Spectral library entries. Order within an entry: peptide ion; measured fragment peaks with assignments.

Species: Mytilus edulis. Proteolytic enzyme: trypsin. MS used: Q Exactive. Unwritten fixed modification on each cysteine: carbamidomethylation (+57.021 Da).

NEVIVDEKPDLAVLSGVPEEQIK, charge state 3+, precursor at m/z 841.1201
<peaks>
185.164 = 526 = int VI-28
199.070 = 283
199.107 = 548 = int PE-28
200.139 = 678
213.086 = 500 = int PD
213.159 = 556 = int VI
215.138 = 873
216.097 = 1349 = a2
226.082 = 813 = b2-18
227.102 = 952 = int PE
240.134 = 533
244.092 = 4292 = b2
284.123 = 576
315.167 = 484 = a3
326.135 = 527 = b3-17
326.171 = 587 = int PDL
343.161 = 5571 = b3
356.145 = 980 = int PEE
371.228 = 270 = y3-17
373.172 = 566 = int DEK
397.208 = 1254 = int PDLA
456.246 = 1764 = b4
457.236 = 269
484.204 = 2407 = int PEEQ
496.277 = 626 = int PDLAV
517.299 = 993 = y4
525.301 = 779
555.313 = 306 = b5
569.290 = 532
597.286 = 1425 = int PEEQI
624.369 = 641
638.347 = 296
698.333 = 489
725.379 = 561 = y6-18
731.464 = 522
743.393 = 10000 = y6
751.364 = 273
767.394 = 510
769.370 = 974
798.394 = 259
850.420 = 629
866.463 = 580
868.441 = 1475
869.429 = 257
899.482 = 2668 = y8
967.508 = 489
968.501 = 512 = y9-18
981.531 = 972
986.513 = 3416 = y9
997.498 = 698
1058.541 = 480 = b20-18(2+)
1066.470 = 263
1080.590 = 1011
1099.603 = 1777 = y10
1126.534 = 576
1159.568 = 277
1166.597 = 641
1213.557 = 443
1255.594 = 299
1323.677 = 1454 = b12
1326.625 = 543
1413.645 = 260
1422.744 = 751 = b13
1594.868 = 884 = y15
</peaks>
Chance of being right: 99%